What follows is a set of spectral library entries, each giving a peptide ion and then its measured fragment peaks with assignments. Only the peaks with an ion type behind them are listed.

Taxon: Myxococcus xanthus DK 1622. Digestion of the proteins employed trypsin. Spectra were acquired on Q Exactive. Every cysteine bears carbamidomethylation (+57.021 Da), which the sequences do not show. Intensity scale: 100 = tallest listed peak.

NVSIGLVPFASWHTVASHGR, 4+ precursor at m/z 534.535
159.092,21 (W immonium)
171.113,22 (internal-IG)
173.129,55 (internal-SI-CO)
175.119,30 (y1)
186.124,100 (a2)
201.123,32 (internal-SI)
214.119,40 (b2)
217.135,75 (internal-PF-CO)
245.129,32 (internal-PF)
258.145,33 (internal-SIG)
283.141,22 (b3-H2O)
301.151,10 (b3)
316.166,20 (internal-PFA)
423.720,9 (y8-H2O++)
432.723,8 (y8++)
454.228,8 (b5-NH3)
456.233,11 (y4)
471.256,11 (b5)
484.909,23 (y13+++)
527.270,41 (y5)
569.281,24 (y10++)
584.340,11 (b6)
596.291,8 (y11-NH3++)
604.797,35 (y11++)
626.337,33 (y6)
669.329,10 (y12-H2O++)
678.333,31 (y12++)
726.860,96 (y13++)
846.431,9 (y8-H2O)
864.442,47 (y8)
1050.521,11 (y9)
1137.555,19 (y10)
Reliability: 0.99

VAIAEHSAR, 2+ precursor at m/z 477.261
72.082,48 (V immonium)
84.045,17 (E-H2O immonium)
86.097,100 (L/I immonium)
102.055,7 (E immonium)
110.072,66 (H immonium)
143.118,22 (a2)
157.134,15 (internal-AI-CO)
171.113,31 (b2)
175.119,15 (y1)
185.128,7 (internal-AI)
201.087,6 (internal-AE)
235.626,6 (y4++)
284.198,6 (b3)
333.188,7 (y3)
335.667,15 (y6++)
392.208,14 (y7++)
427.727,11 (y8++)
470.248,15 (y4)
599.289,14 (y5)
670.327,45 (y6)
783.409,22 (y7)
854.448,7 (y8)
Reliability: 0.99

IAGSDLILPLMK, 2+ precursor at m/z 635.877
101.071,4 (internal-AG-CO)
104.053,3 (M immonium)
129.066,5 (internal-AG)
129.103,14 (y1-H2O)
130.086,6 (y1-NH3)
145.061,4 (internal-GS)
147.113,13 (y1)
157.134,81 (a2)
183.149,6 (internal-LP-CO)
185.129,60 (b2)
199.181,6 (internal-LI-CO)
201.123,10 (internal-DL-CO)
211.144,17 (internal-LP)
227.175,6 (internal-LI)
229.118,9 (internal-DL)
242.076,4 (internal-GSD-H2O)
242.150,10 (b3)
260.087,6 (internal-GSD)
278.153,19 (y2)
324.228,4 (internal-ILP)
331.125,9 (internal-AGSD)
342.187,5 (internal-PLM)
373.172,10 (internal-GSDL)
391.238,4 (y3)
416.213,5 (a5)
426.198,6 (b5-H2O)
444.209,13 (b5)
488.290,100 (y4)
529.299,5 (a6)
539.281,4 (b6-H2O)
557.293,10 (b6)
601.374,30 (y5)
670.374,4 (b7)
714.459,22 (y6)
827.545,11 (y7)
942.566,9 (y8)
1029.598,5 (y9)
1086.623,35 (y10)
1157.658,15 (y11)
Reliability: 0.99